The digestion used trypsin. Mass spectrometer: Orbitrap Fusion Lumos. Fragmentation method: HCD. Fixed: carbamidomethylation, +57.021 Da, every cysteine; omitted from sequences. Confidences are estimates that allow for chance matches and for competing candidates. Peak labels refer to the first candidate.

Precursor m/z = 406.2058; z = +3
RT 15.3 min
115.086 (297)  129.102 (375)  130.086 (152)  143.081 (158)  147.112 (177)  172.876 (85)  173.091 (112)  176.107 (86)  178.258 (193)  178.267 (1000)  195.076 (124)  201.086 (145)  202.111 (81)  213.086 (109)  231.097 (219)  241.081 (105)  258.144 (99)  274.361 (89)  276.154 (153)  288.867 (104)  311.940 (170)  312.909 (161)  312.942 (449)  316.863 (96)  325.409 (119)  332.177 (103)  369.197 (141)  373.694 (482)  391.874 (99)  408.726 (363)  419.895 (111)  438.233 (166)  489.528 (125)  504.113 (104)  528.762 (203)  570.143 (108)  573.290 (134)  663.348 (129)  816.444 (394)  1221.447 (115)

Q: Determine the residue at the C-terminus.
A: K, lysine.

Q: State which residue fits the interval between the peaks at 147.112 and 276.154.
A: Measured gap 129.042 versus residue mass 129.043: a match to glutamate (E).

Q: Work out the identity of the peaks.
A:
147.112: y1
276.154: y2
816.444: y7
408.726: y7^2+
573.290: y10^2+
143.081: b2
129.102: y1-18
130.086: y1-17
258.144: y2-18
528.762: y9-18^2+
115.086: a2

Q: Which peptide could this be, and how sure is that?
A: AAEEPSKVEEK (0.99)